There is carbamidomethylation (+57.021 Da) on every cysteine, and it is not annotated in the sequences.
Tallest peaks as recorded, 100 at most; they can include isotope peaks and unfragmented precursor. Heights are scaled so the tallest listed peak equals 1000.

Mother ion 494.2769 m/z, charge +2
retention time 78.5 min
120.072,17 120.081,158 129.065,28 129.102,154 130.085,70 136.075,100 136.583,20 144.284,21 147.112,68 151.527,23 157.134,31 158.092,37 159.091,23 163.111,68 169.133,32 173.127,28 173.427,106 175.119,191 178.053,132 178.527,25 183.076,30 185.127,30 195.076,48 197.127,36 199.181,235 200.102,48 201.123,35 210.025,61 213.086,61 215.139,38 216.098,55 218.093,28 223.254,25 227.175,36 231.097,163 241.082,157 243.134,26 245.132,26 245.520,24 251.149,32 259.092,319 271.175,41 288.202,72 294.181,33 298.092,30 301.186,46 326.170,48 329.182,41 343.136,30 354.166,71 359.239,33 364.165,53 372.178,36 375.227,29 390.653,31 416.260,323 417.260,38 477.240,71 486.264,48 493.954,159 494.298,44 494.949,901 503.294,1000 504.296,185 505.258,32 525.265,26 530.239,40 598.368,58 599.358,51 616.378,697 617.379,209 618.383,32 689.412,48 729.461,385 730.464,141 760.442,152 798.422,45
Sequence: EEILSGALR
Estimated confidence: confident
Other candidates: nothing close
PTMs: none
Chemical formula: C42H74N12O15
Theoretical neutral mass: 986.5397 Da
Mass error: -0.4 ppm
Intensity explained: 60%
Backbone bonds with an ion: 7 of 8
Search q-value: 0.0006
Stretches of unproven order: none
Fragment annotation: 129.07 int GA | 157.13 int AL-CO | 158.09 y1-NH3+ | 173.13 int LS-CO | 175.12 y1+ | 185.13 int AL | 199.18 int IL-CO | 201.12 int LS | 215.14 int EI-CO | 216.10 int SGA | 227.18 int IL | 231.10 a2+ | 241.08 b2-H2O+ | 243.13 int EI | 259.09 b2+ | 271.18 y2-NH3+ | 288.20 y2+ | 329.18 int LSGA | 354.17 b3-H2O+ | 359.24 y3+ | 372.18 b3+ | 416.26 y4+ | 417.26 y4+ isotope | 486.26 y5-NH3+ | 503.29 y5+ | 504.30 y5+ isotope | 598.37 y6-H2O+ | 599.36 y6-NH3+ | 616.38 y6+ | 617.38 y6+ isotope | 618.38 y6+ 2nd isotope | 729.46 y7+ | 730.46 y7+ isotope

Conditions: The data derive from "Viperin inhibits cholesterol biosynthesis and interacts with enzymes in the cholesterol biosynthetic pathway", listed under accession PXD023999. Organism: Homo sapiens. Experimental condition: strain: HEK293T; material: cells; genotype: 3x-FLAG empty vector; treatment: anti-FLAG pull-down; extract: anti-FLAG immunoprecipitation. The digesting enzyme was trypsin. Spectra were acquired by HCD fragmentation; the instrument was Orbitrap Fusion.